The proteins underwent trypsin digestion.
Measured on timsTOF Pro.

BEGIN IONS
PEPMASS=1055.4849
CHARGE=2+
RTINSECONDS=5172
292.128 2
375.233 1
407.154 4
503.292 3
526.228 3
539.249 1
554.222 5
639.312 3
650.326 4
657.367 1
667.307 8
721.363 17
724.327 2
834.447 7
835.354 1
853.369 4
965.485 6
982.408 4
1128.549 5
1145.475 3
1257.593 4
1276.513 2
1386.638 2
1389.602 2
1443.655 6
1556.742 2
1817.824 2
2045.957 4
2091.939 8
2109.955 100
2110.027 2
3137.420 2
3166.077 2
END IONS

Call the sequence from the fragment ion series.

Neutral mass 2108.955 Da (precursor m/z 1055.4849, 2+).

y series read C-terminus first; origin at water plus a proton (19.018):
y(n) 375.233: +356.215 = a gap, left open
y(n) 503.292: +128.059 = Q
y(n) 650.326: +147.034 = M(+15.99)
y(n) 721.363: +71.037 = A
y(n) 834.447: +113.084 = L/I
y(n) 965.485: +131.038 = M
y(n) 1128.549: +163.064 = Y
y(n) 1257.593: +129.044 = E
y(n) 1386.638: +129.045 = E
y(n) 1443.655: +57.017 = G
y(n) 1556.742: +113.087 = L/I
Step from the final y ion to the whole peptide (MH+): 553.22 = a gap, left open

From a start of one proton (1.007), the b ions read from the N-terminal end:
b2 292.128: +291.121 = tentatively Q + Y, order unknown
b3 407.154: +115.026 = D
b4 554.222: +147.068 = F
b5 667.307: +113.085 = L/I
b6 724.327: +57.020 = G
b7 853.369: +129.042 = E
b8 982.408: +129.039 = E
b9 1145.475: +163.067 = Y
b10 1276.513: +131.038 = M
b11 1389.602: +113.089 = L/I

So far the sequence reads [gap 291.121]DFLGEEYMLAM[Oxidation]Q[gap 356.215], with masses in place of the unread parts. Leu and Ile weigh the same, so both are written L.

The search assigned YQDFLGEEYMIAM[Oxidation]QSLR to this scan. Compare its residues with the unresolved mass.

- YQ: calculated 291.122, observed 291.121
- SLR: calculated 356.217, observed 356.215
Total: 2108.955 Da calculated, 2108.955 Da from the precursor.

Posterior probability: 99%
Marked peaks: 375.233 [y3]; 503.292 [y4]; 650.326 [y5]; 721.363 [y6]; 834.447 [y7]; 965.485 [y8]; 1128.549 [y9]; 1257.593 [y10]; 1386.638 [y11]; 1443.655 [y12]; 1556.742 [y13]; 292.128 [b2]; 407.154 [b3]; 554.222 [b4]; 667.307 [b5]; 724.327 [b6]; 853.369 [b7]; 982.408 [b8]; 1145.475 [b9]; 1276.513 [b10]; 1389.602 [b11]; 657.367 [y6-64]; 835.354 [b7-18]; 526.228 [a4]; 639.312 [a5]; 2109.955 [precursor]